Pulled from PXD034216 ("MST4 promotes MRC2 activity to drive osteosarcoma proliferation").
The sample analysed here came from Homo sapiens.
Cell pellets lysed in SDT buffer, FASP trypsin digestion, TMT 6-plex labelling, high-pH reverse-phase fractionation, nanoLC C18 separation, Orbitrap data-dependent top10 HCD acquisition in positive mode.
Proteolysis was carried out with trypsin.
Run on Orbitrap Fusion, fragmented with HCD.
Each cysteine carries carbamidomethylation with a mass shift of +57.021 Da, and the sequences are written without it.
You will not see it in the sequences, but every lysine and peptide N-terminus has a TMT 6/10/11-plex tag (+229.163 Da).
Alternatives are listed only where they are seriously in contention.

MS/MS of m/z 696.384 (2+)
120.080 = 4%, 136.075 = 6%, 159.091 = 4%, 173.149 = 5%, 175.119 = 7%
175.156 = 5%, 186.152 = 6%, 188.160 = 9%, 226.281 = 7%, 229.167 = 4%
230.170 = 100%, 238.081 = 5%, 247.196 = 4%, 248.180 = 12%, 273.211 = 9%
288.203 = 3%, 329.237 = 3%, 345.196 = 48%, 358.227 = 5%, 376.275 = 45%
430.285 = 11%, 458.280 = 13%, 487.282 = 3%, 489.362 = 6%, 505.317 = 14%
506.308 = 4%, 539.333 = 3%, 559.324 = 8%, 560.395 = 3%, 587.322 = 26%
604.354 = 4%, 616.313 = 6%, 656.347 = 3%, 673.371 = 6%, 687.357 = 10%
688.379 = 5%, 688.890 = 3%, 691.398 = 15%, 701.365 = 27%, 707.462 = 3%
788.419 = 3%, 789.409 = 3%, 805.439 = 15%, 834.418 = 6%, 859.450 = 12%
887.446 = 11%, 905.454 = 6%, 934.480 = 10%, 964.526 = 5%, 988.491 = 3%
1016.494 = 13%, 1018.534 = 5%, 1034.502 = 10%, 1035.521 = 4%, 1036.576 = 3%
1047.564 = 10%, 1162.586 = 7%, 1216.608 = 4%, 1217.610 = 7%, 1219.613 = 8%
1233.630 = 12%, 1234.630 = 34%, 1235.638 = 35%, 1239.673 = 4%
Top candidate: DLENWEK (99%)
Intensity explained: 57%
Backbone bonds with an ion: 6 of 6
Source protein: RNA polymerase II-associated protein 3 (RPAP3, Q9H6T3)
Protein positions: 27-33
Observed mass: 1390.753 Da
Order taken from the database: none
Peaks accounted for: 159.091 is immonium W, 230.170 is whole tag, 345.196 is b(1), 376.275 is y(1), 430.285 is a(2), 458.280 is b(2), 505.317 is y(2), 559.324 is a(3), 587.322 is b(3), 673.371 is a(4), 691.398 is y(3), 701.365 is b(4), 788.419 is y(4)-NH3, 805.439 is y(4), 859.450 is a(5), 887.446 is b(5), 934.480 is y(5), 988.491 is a(6), 1016.494 is b(6), 1047.564 is y(6)